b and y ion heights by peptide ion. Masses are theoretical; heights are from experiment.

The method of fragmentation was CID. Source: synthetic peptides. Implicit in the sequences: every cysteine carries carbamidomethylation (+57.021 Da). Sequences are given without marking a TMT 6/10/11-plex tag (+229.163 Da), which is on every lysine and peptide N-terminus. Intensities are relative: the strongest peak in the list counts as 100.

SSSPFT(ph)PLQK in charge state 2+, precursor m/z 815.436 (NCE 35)
317.2022, 3 = b1
376.2757, 21 = y1
404.2343, 5 = b2
491.2663, 19 = b3
504.3343, 6 = y2
521.7804, 2 = y6(2+)
570.3068, 4 = y7(2+)
588.3190, 3 = b4
613.8228, 18 = y8(2+)
617.4184, 2 = y3
657.3388, 5 = y9(2+)
714.4711, 100 = y4
735.3875, 14 = b5
916.4015, 2 = b6
1013.4542, 2 = b7
1042.5536, 3 = y6
1126.5383, 3 = b8
1139.6063, 6 = y7
1226.6383, 1 = y8
1254.5969, 6 = b9
1313.6704, 2 = y9

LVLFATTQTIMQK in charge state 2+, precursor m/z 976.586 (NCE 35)
343.2543, 46 = b1
376.2757, 30 = y1
442.3227, 76 = b2
504.3343, 28 = y2
539.8101, 1 = y7(2+)
555.4067, 100 = b3
635.3748, 70 = y3
699.3867, 1 = y10(2+)
702.4752, 89 = b4
748.4589, 34 = y4
755.9286, 1 = y11(2+)
773.5123, 79 = b5
805.4629, 3 = y12(2+)
849.5065, 56 = y5
874.5599, 40 = b6
1078.6128, 55 = y7
1103.6663, 27 = b8
1179.6605, 80 = y8
1204.7139, 22 = b9
1250.6976, 97 = y9
1317.7980, 10 = b10
1397.7660, 77 = y10
1448.8384, 15 = b11
1510.8501, 53 = y11
1576.8970, 8 = b12
1609.9185, 27 = y12

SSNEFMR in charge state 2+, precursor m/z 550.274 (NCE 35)
175.1190, 17 = y1
291.6389, 2 = y4(2+)
306.1594, 14 = y2
317.2022, 2 = b1
404.2343, 2 = b2
453.2278, 36 = y3
518.2772, 100 = b3
582.2704, 3 = y4
647.3198, 29 = b4
696.3134, 3 = y5
783.3454, 5 = y6
794.3882, 19 = b5
925.4287, 21 = b6